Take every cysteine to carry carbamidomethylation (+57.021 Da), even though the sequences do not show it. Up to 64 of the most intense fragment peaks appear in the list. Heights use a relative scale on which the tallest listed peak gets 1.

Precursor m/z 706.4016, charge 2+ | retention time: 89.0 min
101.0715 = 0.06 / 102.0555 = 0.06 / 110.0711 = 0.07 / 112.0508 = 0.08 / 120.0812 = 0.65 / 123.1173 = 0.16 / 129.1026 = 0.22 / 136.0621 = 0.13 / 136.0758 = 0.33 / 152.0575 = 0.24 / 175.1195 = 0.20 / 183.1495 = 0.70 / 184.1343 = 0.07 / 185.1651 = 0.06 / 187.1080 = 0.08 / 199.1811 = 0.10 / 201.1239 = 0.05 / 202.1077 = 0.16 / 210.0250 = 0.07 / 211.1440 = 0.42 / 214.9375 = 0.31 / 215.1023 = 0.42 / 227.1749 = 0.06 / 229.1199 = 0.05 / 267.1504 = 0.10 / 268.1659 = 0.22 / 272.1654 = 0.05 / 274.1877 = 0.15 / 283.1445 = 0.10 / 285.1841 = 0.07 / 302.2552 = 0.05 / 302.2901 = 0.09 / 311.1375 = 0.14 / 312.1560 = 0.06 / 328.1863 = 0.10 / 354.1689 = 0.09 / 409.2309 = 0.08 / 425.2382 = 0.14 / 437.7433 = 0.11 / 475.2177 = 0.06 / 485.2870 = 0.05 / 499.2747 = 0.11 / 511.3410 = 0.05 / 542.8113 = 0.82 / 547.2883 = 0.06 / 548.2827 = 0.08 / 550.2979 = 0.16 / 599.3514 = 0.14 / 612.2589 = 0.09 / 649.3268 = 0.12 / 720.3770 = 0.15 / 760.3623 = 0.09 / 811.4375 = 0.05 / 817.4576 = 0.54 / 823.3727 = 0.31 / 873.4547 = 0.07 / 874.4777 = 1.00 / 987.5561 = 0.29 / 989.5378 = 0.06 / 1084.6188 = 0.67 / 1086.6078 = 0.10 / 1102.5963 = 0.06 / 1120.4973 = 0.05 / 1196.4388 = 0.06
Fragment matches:
* 102.0555 = immonium E
* 120.0812 = immonium F
* 175.1195 = y1
* 183.1495 = int(LP-CO)
* 187.1080 = a2
* 201.1239 = int(DL-CO)
* 211.1440 = int(LP)
* 215.1023 = b2
* 229.1199 = int(DL)
* 268.1659 = int(PLG)
* 274.1877 = y2
* 328.1863 = b3
* 409.2309 = y7^2+
* 425.2382 = b4
* 437.7433 = y8^2+
* 542.8113 = y10^2+
* 550.2979 = y4
* 599.3514 = y11^2+
* 817.4576 = y7
* 874.4777 = y8
* 987.5561 = y9
* 1084.6188 = y10
Ranking: {"VDLPLGPGLFEVR": "99%"}
Molecular formula: C66H106N16O18; Calculated mass: 1410.7871 Da; Precursor error: +1.1 ppm; Matched intensity: 61%; Bond coverage: 8 of 12; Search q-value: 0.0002; Organism: Ectocarpus siliculosus; Neutral mass: 1410.789 Da

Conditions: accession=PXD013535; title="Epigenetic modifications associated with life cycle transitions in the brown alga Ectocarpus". The material is from Ectocarpus siliculosus. Recorded for this sample: strain: Ec32; material: histones from isolated nuclei; extract: acid-extracted histones, SDS-PAGE gel band, protease digest. The protein sample was treated with trypsin for digestion. Instrument and fragmentation method: Q Exactive HF-X, HCD.